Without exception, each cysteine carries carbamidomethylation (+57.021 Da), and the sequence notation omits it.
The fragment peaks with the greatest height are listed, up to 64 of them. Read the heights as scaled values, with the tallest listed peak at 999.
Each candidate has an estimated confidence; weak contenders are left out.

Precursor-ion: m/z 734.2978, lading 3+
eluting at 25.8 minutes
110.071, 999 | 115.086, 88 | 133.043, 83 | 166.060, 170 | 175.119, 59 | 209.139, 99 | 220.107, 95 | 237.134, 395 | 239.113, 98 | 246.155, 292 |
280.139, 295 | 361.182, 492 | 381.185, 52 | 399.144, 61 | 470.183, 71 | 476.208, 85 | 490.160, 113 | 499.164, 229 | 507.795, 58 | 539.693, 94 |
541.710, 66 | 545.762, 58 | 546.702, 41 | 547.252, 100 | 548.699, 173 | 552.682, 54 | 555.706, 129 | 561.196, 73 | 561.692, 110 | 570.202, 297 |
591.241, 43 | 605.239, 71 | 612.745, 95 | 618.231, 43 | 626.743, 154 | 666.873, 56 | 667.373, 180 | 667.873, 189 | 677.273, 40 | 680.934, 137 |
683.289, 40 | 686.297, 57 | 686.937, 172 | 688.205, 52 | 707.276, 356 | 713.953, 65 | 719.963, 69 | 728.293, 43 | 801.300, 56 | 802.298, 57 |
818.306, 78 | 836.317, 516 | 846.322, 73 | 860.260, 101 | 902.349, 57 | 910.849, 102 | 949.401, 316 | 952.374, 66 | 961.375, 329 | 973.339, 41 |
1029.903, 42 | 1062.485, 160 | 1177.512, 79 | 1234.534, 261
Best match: [Carbamyl]-VHTECCHGDLLECADDRA - 0.99
Modifications: carbamylation on the N-terminus
Elemental formula: C85H133N29O34S3
Precursor mass error: -0.7 ppm
Bond coverage: 14 of 17
Taxon: Homo sapiens
Precursor neutral mass: 2199.872 Da
What each peak is:
immonium H 110.071
a1 115.086
immonium C(cam) 133.043
internal-HT 239.113
y2 246.155
b2 280.139
y3 361.182
b3 381.185
y4 476.208
b9-H2O²⁺ 561.196
b9²⁺ 570.202
b10²⁺ 626.743
b11²⁺ 683.289
y12²⁺ 686.297
y17³⁺ 686.937
y6 707.276
parent-H2O³⁺ 728.293
y7-H2O 818.306
y7 836.317
y14²⁺ 846.322
y15²⁺ 910.849
y8 949.401
y16-H2O²⁺ 952.374
y16²⁺ 961.375
y17²⁺ 1029.903
y9 1062.485
y10 1177.512
y11 1234.534

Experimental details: This one is from Homo sapiens. Sample conditions: material: urine; clinical group: healthy; extract: protein fraction (ultrafiltration retentate, digested); fraction: fraction 6; method: LC-MS/MS, Q Exactive. The data were collected using HCD fragmentation.